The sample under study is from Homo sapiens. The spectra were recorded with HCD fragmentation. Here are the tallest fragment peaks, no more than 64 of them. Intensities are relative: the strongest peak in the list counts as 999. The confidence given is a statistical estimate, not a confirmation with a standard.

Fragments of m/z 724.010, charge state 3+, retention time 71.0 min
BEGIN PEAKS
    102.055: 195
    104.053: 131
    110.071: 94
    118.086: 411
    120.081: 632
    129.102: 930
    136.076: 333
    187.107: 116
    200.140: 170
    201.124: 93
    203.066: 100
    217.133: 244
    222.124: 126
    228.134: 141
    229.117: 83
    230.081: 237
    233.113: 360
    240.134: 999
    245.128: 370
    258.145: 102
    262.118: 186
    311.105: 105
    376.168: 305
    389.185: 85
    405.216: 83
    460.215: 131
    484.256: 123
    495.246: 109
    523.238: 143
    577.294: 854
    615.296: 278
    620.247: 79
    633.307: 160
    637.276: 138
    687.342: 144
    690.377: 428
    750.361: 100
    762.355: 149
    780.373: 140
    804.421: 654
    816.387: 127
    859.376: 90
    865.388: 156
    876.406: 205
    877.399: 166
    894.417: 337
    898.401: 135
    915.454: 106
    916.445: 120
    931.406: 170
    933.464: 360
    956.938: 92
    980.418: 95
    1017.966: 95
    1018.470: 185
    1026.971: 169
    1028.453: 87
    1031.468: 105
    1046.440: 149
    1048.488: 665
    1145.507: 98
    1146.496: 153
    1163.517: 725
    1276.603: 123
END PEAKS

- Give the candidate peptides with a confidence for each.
  EKPFMFNLDDENIRTSDV
Est. probability: 99%
Other possibilities: none

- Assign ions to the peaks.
  y1 +V 118.09; y2 +D 233.11; y5 +RTS 577.29; y6 +I 690.38; y7 +N 804.42; y8 +E 933.46; y9 +D 1048.49; y10 +D 1163.52; y11 +L 1276.60; y16 2+ 956.94; b2 +EK 258.15; b5 +PFM 633.31; b6 +F 780.37; b7 +N 894.42; b17 2+ 1026.97; y8-H2O 915.45; y8-NH3 916.45; y9-NH3 1031.47; y10-H2O 1145.51; y10-NH3 1146.50; b2-H2O 240.13; b4-H2O 484.26; b5-H2O 615.30; b7-H2O 876.41; b7-NH3 877.40; b8-H2O 2+ 495.25; b17-H2O 2+ 1017.97; a1 102.06; internal NL-CO 200.14; internal LD-CO 201.12; internal SD 203.07; internal PF-CO 217.13; internal NL 228.13; internal LD 229.12; internal PF 245.13; internal FN 262.12; internal PFM 376.17; internal RTSD 460.22; internal PFMF 523.24; internal PFMFN 637.28; internal PFMFNL 750.36; imm. M 104.05; imm. F 120.08; b17-H2O 2+ 13C 1018.47

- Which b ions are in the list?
  b2, b5, b6, b7 and b17.